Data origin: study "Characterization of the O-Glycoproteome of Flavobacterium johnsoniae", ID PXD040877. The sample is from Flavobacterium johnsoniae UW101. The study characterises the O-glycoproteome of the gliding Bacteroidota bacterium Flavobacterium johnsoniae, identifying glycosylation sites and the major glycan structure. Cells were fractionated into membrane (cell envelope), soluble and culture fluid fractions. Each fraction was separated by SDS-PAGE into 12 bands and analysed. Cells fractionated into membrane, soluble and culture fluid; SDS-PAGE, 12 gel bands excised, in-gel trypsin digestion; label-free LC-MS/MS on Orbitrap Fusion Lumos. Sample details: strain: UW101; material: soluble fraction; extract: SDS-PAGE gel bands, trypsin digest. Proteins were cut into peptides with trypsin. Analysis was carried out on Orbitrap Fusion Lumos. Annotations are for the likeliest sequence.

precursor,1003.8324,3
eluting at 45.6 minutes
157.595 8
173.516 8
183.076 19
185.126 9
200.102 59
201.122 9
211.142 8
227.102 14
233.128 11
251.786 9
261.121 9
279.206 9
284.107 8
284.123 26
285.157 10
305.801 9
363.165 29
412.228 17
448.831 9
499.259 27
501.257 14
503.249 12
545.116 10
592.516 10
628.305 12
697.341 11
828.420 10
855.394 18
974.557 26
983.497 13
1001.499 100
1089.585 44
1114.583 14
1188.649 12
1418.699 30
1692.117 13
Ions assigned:
  412.228 y3
  499.259 y4
  628.305 y5
  1001.499 y8
  501.257 y8^2
  1114.583 y9
  200.102 b2
  983.497 y8-H2O
  183.076 b2-NH3
  201.122 internal IS
  211.142 internal IP
  227.102 internal PE
  233.128 internal PY-CO
  261.121 internal PY
  284.123 internal PEG
  363.165 internal TGGF
  503.249 internal PYIE
Putative IDs: {"AQFPEGISFIDGGTGGFTLIPYIESHQK": "60%"}
Observed mass: 3008.475 Da